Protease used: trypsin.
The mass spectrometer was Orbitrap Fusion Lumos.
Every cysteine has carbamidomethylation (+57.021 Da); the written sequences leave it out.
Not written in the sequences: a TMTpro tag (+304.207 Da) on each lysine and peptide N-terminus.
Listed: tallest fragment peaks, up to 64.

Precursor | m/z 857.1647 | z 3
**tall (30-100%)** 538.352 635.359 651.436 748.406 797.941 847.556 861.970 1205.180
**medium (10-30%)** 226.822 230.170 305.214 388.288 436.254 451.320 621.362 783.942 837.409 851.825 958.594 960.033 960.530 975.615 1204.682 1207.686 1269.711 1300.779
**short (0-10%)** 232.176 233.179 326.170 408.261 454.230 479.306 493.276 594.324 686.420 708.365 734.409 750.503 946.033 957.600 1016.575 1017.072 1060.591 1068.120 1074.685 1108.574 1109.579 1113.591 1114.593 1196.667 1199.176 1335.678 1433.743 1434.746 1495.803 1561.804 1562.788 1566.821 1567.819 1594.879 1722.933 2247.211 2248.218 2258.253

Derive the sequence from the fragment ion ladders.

The precursor at m/z 857.1647, charge 3+, has a neutral mass of 2568.472 Da.

y series, C-terminal end first, starting from the mass of water plus a proton (19.018):
y1 451.320: +432.302 = K(+304.21)
y2 538.352: +87.032 = S
y3 651.436: +113.084 = L/I
y4 750.503: +99.067 = V
y5 847.556: +97.053 = P
y6 975.615: +128.059 = Q
y7 1074.685: +99.070 = V
y9 1300.779: +226.094 = tentatively E + P, order unknown
Between the last y ion and the whole peptide (MH+): 1268.70 = a stretch of undetermined residues

b series, N-terminal end first, starting from the mass of a proton (1.007):
b1 436.254: +435.247 = M with the terminal +304.21
b2 493.276: +57.022 = G
b3 594.324: +101.048 = T
b4 708.365: +114.041 = N
b5 837.409: +129.044 = E
b6 1269.711: +432.302 = K(+304.21)
b8 1495.803: +226.092 = tentatively E + P, order unknown
b9 1594.879: +99.076 = V
b10 1722.933: +128.054 = Q

Reading, N- to C-terminus: MGTNEK[226.092 Da]VQPVLSK (unresolved stretches are given as masses). Mass does not tell L from I, so L stands for either.

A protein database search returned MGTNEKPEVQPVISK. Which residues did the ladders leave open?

226.092: PE, 226.095 by calculation
Its calculated mass is 2568.477 Da, and the precursor gives 2568.472.

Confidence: 99%
Labelled peaks:
- 305.214: cleaved tag
- 326.170: int PEV
- 408.261: a1
- 436.254: b1
- 451.320: y1
- 454.230: int PEVQ
- 479.306: y6-H2O(2+)
- 493.276: b2
- 538.352: y2
- 594.324: b3
- 635.359: b6(2+)
- 651.436: y3
- 708.365: b4
- 748.406: b8(2+)
- 750.503: y4
- 797.941: b9(2+)
- 837.409: b5
- 847.556: y5
- 861.970: b10(2+)
- 957.600: y6-H2O
- 958.594: y6-NH3
- 960.033: b12(2+)
- 960.530: b12(2+) iso1
- 975.615: y6
- 1016.575: b13(2+)
- 1017.072: b13(2+) iso1
- 1074.685: y7
- 1269.711: b6
- 1300.779: y9
- 1495.803: b8
- 1594.879: b9
- 1722.933: b10